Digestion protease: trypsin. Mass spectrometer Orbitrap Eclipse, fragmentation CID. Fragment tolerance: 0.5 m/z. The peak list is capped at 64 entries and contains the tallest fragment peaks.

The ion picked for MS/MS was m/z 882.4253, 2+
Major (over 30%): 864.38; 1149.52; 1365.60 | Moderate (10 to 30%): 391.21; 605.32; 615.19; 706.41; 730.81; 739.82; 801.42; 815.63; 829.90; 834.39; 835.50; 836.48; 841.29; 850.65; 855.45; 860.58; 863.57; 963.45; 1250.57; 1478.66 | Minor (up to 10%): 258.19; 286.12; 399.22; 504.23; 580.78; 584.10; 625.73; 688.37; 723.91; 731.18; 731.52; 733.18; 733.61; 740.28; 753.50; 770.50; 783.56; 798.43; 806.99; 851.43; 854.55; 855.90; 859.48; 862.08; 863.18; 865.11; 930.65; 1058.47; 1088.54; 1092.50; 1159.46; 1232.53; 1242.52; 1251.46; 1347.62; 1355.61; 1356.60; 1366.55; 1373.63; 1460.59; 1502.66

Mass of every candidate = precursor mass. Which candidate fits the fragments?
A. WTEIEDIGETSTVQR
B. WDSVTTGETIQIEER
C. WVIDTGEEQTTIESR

C; WVIDTGEEQTTIESR.

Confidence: 0.99
What each peak is:
391.21,y3 +ESR
504.23,y4 +I
605.32,y5 +T
706.41,y6 +T
834.39,y7 +Q
963.45,y8 +E
1092.50,y9 +E
1149.52,y10 +G
1250.57,y11 +T
625.73,y11^2+
1365.60,y12 +D
1478.66,y13 +I
739.82,y13^2+
286.12,b2 +WV
399.22,b3 +I
615.19,b5 +DT
801.42,b7 +GE
1058.47,b9 +EQ
1159.46,b10 +T
1373.63,b12 +TI
1502.66,b13 +E
688.37,y6-H2O
1347.62,y12-H2O
1460.59,y13-H2O
730.81,y13-H2O^2+
1242.52,b11-H2O
1355.61,b12-H2O
258.19,a2
1251.46,y11 iso1
1366.55,y12 iso1